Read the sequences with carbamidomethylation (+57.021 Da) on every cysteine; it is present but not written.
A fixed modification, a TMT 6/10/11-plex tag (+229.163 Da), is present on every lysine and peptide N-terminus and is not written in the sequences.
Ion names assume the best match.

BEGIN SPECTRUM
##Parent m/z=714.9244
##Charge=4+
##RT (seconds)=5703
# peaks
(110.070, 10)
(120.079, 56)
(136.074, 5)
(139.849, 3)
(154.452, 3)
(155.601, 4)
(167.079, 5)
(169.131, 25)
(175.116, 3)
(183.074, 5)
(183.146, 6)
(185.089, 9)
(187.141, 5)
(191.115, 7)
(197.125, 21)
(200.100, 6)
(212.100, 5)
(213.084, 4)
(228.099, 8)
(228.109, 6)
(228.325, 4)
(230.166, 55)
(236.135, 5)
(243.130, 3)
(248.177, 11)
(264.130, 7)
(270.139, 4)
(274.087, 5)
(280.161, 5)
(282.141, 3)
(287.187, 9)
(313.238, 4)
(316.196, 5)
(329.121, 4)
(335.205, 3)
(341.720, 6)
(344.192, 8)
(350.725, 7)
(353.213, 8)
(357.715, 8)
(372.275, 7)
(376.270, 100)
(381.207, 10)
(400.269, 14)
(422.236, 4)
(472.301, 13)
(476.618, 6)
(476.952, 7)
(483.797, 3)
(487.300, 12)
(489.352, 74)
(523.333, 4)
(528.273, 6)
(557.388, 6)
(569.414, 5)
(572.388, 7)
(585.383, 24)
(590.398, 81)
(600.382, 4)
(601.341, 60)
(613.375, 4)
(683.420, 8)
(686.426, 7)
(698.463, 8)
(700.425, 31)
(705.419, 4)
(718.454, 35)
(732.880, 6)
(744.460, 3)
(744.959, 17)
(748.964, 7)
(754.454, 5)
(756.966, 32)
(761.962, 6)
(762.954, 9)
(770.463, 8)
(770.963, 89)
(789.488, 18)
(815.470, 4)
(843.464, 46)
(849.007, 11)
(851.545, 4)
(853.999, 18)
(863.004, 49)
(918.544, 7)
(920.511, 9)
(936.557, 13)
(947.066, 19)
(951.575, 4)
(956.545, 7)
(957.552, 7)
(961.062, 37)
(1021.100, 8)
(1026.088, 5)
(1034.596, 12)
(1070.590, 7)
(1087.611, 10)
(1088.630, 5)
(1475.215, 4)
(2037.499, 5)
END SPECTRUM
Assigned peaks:
376.270 y1 +K
489.352 y2 +L
590.398 y3 +T
718.454 y4 +Q
789.488 y5 +A
936.557 y6 +F
287.187 b1 +G
400.269 b2 +I
487.300 b3 +S
601.341 b4 +N
843.464 b6 +LE
956.545 b7 +L
1070.590 b8 +N
770.963 b10^2 +KL
863.004 b12^2 +PS
961.062 b14^2 +PV
1034.596 b15^2 +F
572.388 y3-H2O
350.725 y4-H2O^2
918.544 y6-H2O
705.419 b9-H2O^2
761.962 b10-H2O^2
853.999 b12-H2O^2
1026.088 b15-NH3^2
372.275 a2
815.470 a6
167.079 PS-H2O internal
169.131 PV-CO internal
185.089 PS internal
197.125 PV internal
200.100 AQ internal
243.130 LE internal
264.130 PSP-H2O internal
282.141 PSP internal
344.192 PVF internal
381.207 PSPV internal
472.301 NK internal
528.273 PSPVF internal
585.383 LNK internal
698.463 LNKL internal
120.079 immonium F
230.166 intact tag
957.552 b7 M+1
Ranking: {"GISNLELNKLPSPVFAQTLK": 0.99}
Elemental formula: C123[13C]12H225N28[15N]3O35
Calculated mass: 2855.7093 Da
Precursor mass error: -14.3 ppm
Backbone bonds with an ion: 15 of 19
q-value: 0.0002
Organism: Mus musculus
Measured neutral mass: 2855.668 Da
Order not fixed by the main ion series: L5-E6, K9-L10, P11-S12, P13-V14

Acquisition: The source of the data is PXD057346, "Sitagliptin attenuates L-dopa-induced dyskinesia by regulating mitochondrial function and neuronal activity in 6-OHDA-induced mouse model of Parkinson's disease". The sample was taken from Mus musculus. The sample: run type: fraction series; material: striatum; mixed conditions: vehicle + L-dopa and sitagliptin + L-dopa; fraction: fraction 05. Protease for the digest: trypsin. Tandem mass spectra were obtained on Orbitrap Exploris 240 by means of HCD fragmentation.